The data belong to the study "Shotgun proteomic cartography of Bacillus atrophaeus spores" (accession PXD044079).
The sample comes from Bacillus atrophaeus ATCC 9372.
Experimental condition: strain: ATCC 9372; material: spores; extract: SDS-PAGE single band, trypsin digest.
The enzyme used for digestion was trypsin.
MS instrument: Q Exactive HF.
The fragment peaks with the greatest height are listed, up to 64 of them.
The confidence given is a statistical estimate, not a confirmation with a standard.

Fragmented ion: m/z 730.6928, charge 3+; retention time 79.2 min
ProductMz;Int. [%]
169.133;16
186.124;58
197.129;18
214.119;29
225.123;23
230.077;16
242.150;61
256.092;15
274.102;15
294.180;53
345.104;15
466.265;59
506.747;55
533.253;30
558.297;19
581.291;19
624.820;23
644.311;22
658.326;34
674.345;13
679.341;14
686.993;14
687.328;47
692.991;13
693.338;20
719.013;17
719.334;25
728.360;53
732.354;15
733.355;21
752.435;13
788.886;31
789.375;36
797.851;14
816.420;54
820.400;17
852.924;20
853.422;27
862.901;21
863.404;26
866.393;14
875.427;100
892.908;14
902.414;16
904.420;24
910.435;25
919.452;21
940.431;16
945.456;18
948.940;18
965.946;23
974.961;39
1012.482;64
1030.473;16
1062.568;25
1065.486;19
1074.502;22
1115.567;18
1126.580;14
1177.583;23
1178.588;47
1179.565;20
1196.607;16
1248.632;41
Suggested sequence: IQEDKHNEAIHFFDTAFK [99%]
Chemical formula: C100H144N26O30 | Theoretical neutral mass: 2189.0542 Da | Precursor mass error: +1.1 ppm | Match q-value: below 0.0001 | Source protein: Response regulator aspartate phosphatase (BATR1942_09930, A0ABN3ZBF2) | Residues: 219-236 | Precursor neutral mass: 2189.057 Da | Stretches of unproven order: H6-E8, T15-A16, F17-K18
What each peak is: 875.427 is y7, 1012.482 is y8, 242.150 is b2, 466.265 is y4, 506.747 is y8++, 728.360 is y6, 294.180 is y2, 1178.588 is b10, 974.961 is y16++, 658.326 is b11++, 788.886 is y13++, 533.253 is b9++, 853.422 is y14++ 13C, 863.404 is b14++ 13C, 910.435 is y15++, 904.420 is b15-H2O++, 965.946 is y16-H2O++, 225.123 is b2-NH3, 862.901 is b14++, 733.355 is b6-H2O, 1179.565 is y10-NH3, 852.924 is y14++, 581.291 is y5, 1065.486 is b9, 948.940 is b16++, 1196.607 is y10, 1030.473 is y17-NH3++, 940.431 is b16-NH3++, 692.991 is y17+++